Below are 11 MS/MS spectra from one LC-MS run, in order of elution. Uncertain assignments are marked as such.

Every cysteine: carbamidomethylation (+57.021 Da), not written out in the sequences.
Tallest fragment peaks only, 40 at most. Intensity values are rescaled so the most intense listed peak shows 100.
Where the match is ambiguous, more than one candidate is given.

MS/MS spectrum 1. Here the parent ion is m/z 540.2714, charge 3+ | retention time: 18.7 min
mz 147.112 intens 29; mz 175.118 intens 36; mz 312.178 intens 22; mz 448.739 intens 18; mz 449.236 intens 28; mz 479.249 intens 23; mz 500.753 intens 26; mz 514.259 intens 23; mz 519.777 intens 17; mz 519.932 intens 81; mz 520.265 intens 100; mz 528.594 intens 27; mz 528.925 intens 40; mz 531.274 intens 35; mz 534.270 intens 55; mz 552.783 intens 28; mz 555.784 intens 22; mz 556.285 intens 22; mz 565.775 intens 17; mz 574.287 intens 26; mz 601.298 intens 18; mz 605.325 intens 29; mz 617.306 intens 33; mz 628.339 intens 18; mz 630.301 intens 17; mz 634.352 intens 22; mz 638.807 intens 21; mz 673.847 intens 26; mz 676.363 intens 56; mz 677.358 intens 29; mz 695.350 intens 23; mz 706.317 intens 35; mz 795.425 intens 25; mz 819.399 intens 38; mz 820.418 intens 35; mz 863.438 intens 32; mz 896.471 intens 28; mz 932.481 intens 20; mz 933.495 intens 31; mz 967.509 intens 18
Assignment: QTLEFHWGK[Carbamyl]HHR
Conf.: tentative
Alternative assignments: [Carbamyl]-QTLEFHWGKHHR (speculative)
The doubt is over which residue is modified.
Marked peaks, assuming the first: 534.27 precursor-H2O+++; 175.12 y1; 863.44 y6; 677.36 y5; 449.24 y3; 574.29 y8++; 500.75 y7++; 695.35 y10++; 312.18 y2; 638.81 y9++; 601.30 b5-H2O; 565.78 y8-NH3++; 630.30 y9-NH3++

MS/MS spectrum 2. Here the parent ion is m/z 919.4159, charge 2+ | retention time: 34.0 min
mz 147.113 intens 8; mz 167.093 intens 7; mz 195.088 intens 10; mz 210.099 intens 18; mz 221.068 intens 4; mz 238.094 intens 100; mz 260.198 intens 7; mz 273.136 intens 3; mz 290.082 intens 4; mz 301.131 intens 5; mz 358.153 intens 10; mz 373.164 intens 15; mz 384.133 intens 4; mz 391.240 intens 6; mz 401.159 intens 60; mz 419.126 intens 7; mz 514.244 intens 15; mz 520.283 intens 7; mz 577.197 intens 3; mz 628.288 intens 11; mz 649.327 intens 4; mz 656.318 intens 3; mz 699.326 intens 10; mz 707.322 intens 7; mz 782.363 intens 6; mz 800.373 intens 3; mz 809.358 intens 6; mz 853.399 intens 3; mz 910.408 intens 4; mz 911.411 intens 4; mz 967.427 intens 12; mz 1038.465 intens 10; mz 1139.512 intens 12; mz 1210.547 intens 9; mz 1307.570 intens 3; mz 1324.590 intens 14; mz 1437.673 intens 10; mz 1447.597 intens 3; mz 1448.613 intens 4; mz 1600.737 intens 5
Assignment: [Carbamyl]-GHYLNATAGTCEEMIK
Conf.: tentative
Alternative assignments: [Carbamyl]-GHYLNATAGTCEEMLK (tentative)
These differ only by I and L, which have the same mass.
Marked peaks, assuming the first: 238.09 b2; 401.16 b3; 210.10 a2; 514.24 b4; 373.16 a3; 1324.59 y12; 967.43 y8; 1139.51 y10; 628.29 b5; 1437.67 y13; 1038.47 y9; 699.33 b6; 1210.55 y11; 147.11 y1; 260.20 y2; 419.13 internal CEE; 520.28 y4; 391.24 y3; 782.36 b7-H2O; 809.36 y6; 1600.74 y14; 301.13 internal HY; 911.41 b9-NH3; 290.08 internal CE; 910.41 y7; 649.33 y5; 853.40 b8-H2O; 273.14 internal HY-CO; 1307.57 y12-NH3; 800.37 b7; 1447.60 b13

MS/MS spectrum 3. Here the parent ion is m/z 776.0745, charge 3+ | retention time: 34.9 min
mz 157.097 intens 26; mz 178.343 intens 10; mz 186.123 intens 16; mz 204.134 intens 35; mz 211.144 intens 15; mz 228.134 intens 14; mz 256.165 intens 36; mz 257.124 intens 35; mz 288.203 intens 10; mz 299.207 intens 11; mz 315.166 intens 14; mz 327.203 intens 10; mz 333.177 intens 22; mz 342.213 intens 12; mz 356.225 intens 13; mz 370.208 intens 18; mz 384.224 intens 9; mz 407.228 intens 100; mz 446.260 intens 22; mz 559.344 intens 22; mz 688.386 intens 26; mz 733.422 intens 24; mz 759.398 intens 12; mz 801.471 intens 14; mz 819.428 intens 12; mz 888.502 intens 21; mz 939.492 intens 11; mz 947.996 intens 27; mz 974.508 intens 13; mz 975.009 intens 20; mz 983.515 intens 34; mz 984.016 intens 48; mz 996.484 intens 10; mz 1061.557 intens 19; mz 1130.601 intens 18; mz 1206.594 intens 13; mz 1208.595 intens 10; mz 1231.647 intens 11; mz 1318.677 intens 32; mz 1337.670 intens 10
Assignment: unknown

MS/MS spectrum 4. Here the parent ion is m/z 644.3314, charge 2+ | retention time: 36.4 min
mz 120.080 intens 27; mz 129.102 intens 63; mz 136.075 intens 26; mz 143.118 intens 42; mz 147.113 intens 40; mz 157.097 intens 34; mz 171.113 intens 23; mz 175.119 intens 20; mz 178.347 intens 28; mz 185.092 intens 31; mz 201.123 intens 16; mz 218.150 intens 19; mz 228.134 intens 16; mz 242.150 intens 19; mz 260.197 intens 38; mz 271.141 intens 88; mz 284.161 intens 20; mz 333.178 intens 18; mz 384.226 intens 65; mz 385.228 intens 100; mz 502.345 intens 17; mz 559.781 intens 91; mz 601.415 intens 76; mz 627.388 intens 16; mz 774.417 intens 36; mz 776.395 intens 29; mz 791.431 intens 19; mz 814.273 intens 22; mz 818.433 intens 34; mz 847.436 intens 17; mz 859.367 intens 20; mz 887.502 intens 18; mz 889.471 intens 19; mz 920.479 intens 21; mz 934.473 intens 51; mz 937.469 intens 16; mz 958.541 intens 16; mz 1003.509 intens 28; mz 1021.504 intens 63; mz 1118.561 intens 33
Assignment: [Carbamyl]-IQNAGTEVVDAK
Conf.: good
Marked peaks: 129.10 a1; 147.11 y1; 157.10 b1; 818.43 y8; 1003.51 y10; 889.47 y9; 218.15 y2; 333.18 y3; 937.47 b9-H2O; 201.12 y2-NH3

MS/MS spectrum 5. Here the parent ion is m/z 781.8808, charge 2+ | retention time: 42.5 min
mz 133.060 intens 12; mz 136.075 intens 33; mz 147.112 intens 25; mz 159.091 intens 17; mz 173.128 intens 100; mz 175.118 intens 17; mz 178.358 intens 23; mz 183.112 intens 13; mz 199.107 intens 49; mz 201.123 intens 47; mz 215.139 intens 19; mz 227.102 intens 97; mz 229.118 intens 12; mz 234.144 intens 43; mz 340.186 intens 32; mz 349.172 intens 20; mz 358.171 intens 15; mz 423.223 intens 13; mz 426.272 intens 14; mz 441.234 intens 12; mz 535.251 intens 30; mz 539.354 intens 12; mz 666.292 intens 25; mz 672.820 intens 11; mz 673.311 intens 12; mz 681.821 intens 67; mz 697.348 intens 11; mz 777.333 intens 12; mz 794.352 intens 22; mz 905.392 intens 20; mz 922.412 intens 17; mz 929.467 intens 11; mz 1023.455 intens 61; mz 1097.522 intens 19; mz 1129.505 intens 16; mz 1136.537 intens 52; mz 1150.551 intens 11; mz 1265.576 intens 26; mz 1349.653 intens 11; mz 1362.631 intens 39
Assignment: TVPELTQQMWDSK
Conf.: firm
Marked peaks: 173.13 a2; 227.10 internal PE; 681.82 y11++; 1023.46 y8; 1136.54 y9; 199.11 internal PE-CO; 201.12 b2; 234.14 y2; 1362.63 y11; 340.19 internal PEL; 535.25 y4; 1265.58 y10; 666.29 y5; 147.11 y1; 794.35 y6; 905.39 y7-NH3; 349.17 y3; 215.14 internal LT; 922.41 y7; 159.09 immonium W; 358.17 internal TQQ; 183.11 b2-H2O; 441.23 internal PELT; 673.31 y11-NH3++; 697.35 internal PELTQQ; 672.82 y11-H2O++

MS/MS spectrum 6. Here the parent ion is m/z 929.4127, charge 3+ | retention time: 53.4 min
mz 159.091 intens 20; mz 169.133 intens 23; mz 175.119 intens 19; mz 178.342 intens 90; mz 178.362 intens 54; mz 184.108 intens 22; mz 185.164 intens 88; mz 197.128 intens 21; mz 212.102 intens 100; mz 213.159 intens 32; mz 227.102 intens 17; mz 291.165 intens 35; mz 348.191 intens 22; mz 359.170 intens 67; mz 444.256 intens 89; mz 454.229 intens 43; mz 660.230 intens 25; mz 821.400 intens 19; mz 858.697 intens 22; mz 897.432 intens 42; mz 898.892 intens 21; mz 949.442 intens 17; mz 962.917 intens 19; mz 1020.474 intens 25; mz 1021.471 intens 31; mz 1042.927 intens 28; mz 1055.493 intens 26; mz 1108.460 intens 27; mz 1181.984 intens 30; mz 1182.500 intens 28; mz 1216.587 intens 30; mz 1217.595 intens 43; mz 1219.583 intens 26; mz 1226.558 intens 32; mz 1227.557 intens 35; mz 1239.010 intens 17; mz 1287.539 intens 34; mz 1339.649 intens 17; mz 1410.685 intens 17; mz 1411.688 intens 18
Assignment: VIPNFMCQGGDFTAGNGTGGESIYGSK with a sodium ion in place of a proton (+21.982 Da); the site is not settled
Conf.: tentative
Marked peaks: 185.16 a2; 359.17 internal PNF; 454.23 y4; 897.43 y9; 291.17 y3; 1227.56 y13 isotope; 1287.54 y25++; 213.16 b2; 1226.56 y13; 1181.98 y23++; 1042.93 y21++; 1108.46 y22++; 1055.49 y11; 858.70 y25+++; 898.89 y19++; 962.92 y20++; 1239.01 y24++

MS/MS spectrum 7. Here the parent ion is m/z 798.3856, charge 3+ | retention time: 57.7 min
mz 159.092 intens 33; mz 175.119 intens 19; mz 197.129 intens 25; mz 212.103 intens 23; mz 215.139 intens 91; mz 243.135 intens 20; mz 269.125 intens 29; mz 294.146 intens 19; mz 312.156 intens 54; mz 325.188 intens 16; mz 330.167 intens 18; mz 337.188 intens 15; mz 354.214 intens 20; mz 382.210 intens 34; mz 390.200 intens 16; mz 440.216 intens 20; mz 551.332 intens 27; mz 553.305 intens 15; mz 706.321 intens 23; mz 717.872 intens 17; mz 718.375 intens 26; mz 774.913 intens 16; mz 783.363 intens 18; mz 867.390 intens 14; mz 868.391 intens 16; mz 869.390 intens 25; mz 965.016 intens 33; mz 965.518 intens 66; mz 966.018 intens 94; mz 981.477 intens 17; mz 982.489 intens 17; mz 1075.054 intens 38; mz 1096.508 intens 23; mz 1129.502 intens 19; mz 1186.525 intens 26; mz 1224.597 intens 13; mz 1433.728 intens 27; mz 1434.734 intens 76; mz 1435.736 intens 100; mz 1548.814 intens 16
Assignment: LGWPVGAFPGPQGPYYCGVGADK
Conf.: good
Marked peaks: 159.09 immonium W; 1186.53 y11; 869.39 y8; 706.32 y7; 1129.50 y10; 783.36 y15++; 390.20 y4

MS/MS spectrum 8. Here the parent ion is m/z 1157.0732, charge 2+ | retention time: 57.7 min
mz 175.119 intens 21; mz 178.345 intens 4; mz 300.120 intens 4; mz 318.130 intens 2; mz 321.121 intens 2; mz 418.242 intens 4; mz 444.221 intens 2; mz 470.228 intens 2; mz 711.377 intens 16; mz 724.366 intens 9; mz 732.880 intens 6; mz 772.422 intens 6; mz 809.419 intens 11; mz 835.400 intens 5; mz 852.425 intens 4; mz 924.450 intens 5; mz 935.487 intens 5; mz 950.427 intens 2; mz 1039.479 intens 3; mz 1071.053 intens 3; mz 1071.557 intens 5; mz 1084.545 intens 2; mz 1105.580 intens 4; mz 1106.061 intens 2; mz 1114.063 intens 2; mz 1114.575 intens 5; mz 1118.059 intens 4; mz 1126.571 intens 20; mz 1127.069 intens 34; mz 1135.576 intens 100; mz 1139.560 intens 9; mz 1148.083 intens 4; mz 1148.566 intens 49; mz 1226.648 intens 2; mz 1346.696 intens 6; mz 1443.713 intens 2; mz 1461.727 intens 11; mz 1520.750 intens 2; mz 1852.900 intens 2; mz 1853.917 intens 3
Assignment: ESTLGFVDLLRDDYVEK[Carbamyl]DR
Conf.: speculative
Marked peaks: 1148.57 precursor-NH3++; 175.12 y1; 1461.73 b13; 724.37 y11-NH3++; 732.88 y11++; 1346.70 b12; 835.40 y6-NH3; 852.43 y6; 300.12 b3-H2O; 1853.92 b16 isotope; 1852.90 b16; 470.23 b5-H2O; 444.22 y3-NH3; 318.13 b3; 1443.71 b13-H2O; 950.43 y7-NH3

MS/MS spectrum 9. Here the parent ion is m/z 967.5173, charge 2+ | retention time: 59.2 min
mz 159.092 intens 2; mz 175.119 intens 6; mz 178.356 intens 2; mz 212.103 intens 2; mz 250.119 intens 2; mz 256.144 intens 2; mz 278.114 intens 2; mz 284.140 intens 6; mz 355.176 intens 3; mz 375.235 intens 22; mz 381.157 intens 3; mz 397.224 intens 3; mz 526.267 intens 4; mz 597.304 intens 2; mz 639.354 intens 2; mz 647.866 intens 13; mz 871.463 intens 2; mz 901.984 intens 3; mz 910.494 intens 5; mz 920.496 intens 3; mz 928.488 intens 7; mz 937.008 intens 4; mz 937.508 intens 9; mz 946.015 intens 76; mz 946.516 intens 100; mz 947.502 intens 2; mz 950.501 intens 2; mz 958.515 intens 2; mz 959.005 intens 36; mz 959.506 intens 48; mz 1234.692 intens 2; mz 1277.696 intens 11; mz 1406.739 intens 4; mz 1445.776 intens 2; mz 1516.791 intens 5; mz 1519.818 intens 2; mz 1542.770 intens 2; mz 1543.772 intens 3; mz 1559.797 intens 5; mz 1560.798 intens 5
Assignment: [Carbamyl]-APWLEPLRGPNGLDLSR
Conf.: tentative
Marked peaks: 959.51 precursor-NH3++ isotope; 959.01 precursor-NH3++; 375.24 y3; 647.87 y12++; 1277.70 y12-NH3; 928.49 y9; 175.12 y1; 1560.80 b14 isotope; 1559.80 b14; 910.49 y16++; 1406.74 y13-NH3; 526.27 internal PWLE; 901.98 y16-NH3++; 397.22 internal PWL; 1543.77 b14-NH3 isotope; 1519.82 y14-NH3; 1542.77 b14-NH3; 958.52 precursor-H2O++; 212.10 b2; 639.35 y12-NH3++; 871.46 y8; 159.09 immonium W

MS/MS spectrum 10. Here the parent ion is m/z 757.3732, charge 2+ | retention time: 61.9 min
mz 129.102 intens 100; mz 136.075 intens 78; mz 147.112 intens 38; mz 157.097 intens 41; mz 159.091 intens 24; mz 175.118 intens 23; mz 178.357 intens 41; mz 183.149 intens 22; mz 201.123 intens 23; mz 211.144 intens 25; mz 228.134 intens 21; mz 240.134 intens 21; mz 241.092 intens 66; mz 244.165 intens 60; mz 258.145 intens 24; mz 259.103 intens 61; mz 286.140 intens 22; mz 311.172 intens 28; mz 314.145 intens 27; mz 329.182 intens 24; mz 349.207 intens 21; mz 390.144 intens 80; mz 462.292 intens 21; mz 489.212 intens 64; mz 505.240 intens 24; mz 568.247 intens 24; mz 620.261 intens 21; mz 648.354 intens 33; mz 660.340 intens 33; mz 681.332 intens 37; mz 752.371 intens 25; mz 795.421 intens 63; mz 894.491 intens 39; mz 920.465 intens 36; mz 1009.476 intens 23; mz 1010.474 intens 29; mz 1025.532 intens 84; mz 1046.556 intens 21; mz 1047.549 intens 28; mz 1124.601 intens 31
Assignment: [Carbamyl]-TNMVMVFGEITTK
Conf.: good
Marked peaks: 129.10 y1-H2O; 1025.53 y9; 390.14 b3; 241.09 b2-H2O; 489.21 b4; 795.42 y7; 259.10 b2; 894.49 y8; 147.11 y1; 648.35 y6; 1124.60 y10; 349.21 y3; 462.29 y4

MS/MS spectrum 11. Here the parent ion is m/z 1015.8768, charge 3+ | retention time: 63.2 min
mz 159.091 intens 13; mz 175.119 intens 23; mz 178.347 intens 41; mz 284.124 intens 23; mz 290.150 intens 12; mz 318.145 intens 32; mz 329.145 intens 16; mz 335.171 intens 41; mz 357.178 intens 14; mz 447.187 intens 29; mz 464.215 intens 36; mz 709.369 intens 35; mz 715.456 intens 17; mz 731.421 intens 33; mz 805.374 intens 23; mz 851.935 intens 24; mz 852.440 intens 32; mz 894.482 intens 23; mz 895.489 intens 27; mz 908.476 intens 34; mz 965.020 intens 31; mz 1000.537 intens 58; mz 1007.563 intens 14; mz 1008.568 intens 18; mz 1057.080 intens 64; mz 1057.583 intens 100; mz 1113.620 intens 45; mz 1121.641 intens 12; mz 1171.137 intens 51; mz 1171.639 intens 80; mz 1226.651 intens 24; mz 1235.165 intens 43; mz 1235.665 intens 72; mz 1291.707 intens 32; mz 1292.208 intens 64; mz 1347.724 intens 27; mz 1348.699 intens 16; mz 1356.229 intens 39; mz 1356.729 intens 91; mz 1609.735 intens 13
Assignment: YK[Carbamyl]ELQDIIAILGLDELSEEDRLTVAR
Conf.: fair
Alternative assignments: [Carbamyl]-YKELQDIIAILGLDELSEEDRLTVAR (speculative)
The doubt is over which residue is modified.
Marked peaks, assuming the first: 1057.58 y19++ isotope; 1356.73 y24++ isotope; 1171.64 y21++ isotope; 1235.67 y22++ isotope; 1057.08 y19++; 1292.21 y23++ isotope; 1000.54 y18++; 1171.14 y21++; 1113.62 y20++; 1235.17 y22++; 335.17 b2; 1356.23 y24++; 464.22 b3; 709.37 y12++; 908.48 y16++; 1291.71 y23++; 852.44 y15++ isotope; 318.15 b2-NH3; 965.02 y17++; 447.19 b3-NH3; 1347.72 y24-NH3++; 851.94 y15++; 1226.65 y22-NH3++; 175.12 y1; 715.46 y6; 357.18 internal LQD

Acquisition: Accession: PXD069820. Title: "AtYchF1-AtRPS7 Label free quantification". Material from Arabidopsis thaliana was analysed. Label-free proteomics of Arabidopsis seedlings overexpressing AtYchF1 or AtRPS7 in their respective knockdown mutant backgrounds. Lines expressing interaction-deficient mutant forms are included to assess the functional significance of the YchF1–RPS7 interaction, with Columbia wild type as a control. Recorded for this sample: material: whole seedlings; time: 11 days old. Peptides were generated by digestion with trypsin. The fragmentation method was HCD, and the measurements were made on Orbitrap Fusion Lumos.